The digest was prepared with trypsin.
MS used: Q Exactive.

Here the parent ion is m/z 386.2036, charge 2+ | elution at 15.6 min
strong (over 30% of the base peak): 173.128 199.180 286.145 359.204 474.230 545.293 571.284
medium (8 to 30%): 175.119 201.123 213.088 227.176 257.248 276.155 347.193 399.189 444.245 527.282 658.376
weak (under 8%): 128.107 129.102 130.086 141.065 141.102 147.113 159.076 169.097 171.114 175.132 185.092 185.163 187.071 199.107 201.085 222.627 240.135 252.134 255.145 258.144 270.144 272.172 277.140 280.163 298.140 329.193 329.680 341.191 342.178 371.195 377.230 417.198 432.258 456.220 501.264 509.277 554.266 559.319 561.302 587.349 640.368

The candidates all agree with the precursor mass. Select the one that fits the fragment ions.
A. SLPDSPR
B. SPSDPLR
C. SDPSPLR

SLPDSPR, candidate A. Match counts for b and y ions: 7 for A, 2 for B and 1 for C.

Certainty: 95%
Ion assignments: 175.12 -> y1, 272.17 -> y2, 359.20 -> y3, 474.23 -> y4, 571.28 -> y5, 286.15 -> y5 2+, 201.12 -> b2, 255.15 -> y2-NH3, 341.19 -> y3-H2O, 342.18 -> y3-NH3, 456.22 -> y4-H2O, 277.14 -> y5-H2O 2+, 280.16 -> b3-H2O, 173.13 -> a2, 185.09 -> int SP, 213.09 -> int PD
Probable second peptide in the scan: LITPAEK, 2+, precursor 386.23. Ions: 147.11 -> y1, 227.18 -> b2, 276.16 -> y2, 347.19 -> y3, 444.25 -> y4, 545.29 -> y5, 658.38 -> y6